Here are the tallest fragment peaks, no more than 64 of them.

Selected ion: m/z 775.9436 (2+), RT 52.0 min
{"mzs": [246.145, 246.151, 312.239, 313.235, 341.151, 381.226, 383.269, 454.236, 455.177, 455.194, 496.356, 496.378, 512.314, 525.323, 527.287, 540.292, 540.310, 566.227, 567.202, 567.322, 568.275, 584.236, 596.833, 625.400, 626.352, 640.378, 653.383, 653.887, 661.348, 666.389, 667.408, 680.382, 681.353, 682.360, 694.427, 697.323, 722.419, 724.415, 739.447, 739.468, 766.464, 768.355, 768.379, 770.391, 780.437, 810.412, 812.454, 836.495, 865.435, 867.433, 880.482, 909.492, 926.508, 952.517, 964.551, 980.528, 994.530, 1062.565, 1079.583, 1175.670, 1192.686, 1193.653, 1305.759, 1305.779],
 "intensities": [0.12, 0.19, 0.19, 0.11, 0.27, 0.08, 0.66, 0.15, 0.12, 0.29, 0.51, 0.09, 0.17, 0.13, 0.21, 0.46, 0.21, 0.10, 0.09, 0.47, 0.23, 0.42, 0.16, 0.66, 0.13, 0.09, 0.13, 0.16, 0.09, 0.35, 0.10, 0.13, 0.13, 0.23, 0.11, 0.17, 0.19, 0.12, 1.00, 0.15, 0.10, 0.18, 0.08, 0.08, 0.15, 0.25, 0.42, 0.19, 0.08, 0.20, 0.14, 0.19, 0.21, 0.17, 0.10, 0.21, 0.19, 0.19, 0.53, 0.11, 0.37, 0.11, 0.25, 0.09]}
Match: VIVAIENPQDIIVQ, near certain
Chemical formula: C70H119N17O22; Matched intensity: 51%; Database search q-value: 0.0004; Measured neutral mass: 1549.873 Da; Stretches of unproven order: V1-A4, V13-Q14
Matched peaks:
  246.15 y2+
  341.15 int ENP
  383.27 b4+
  454.24 int IENP
  455.19 int NPQD
  496.36 b5+
  567.32 int PQDII
  625.40 b6+
  666.39 int PQDIIV
  722.42 b7-NH3+
  739.45 b7+
  812.45 y7+
  836.50 b8+
  909.49 y8-NH3+
  926.51 y8+
  964.55 b9+
  1062.57 b10-NH3+
  1079.58 b10+
  1192.69 b11+
  1305.76 b12+

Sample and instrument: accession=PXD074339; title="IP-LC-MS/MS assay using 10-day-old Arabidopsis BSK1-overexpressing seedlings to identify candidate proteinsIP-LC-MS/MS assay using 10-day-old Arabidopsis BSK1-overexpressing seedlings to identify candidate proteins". The origin of the sample is Arabidopsis thaliana. Conditions of this sample: material: seedlings; time: 10 days; extract: anti-GFP immunoprecipitation. Proteins were cut into peptides with trypsin. Spectra from timsTOF Pro, fragmentation method CID.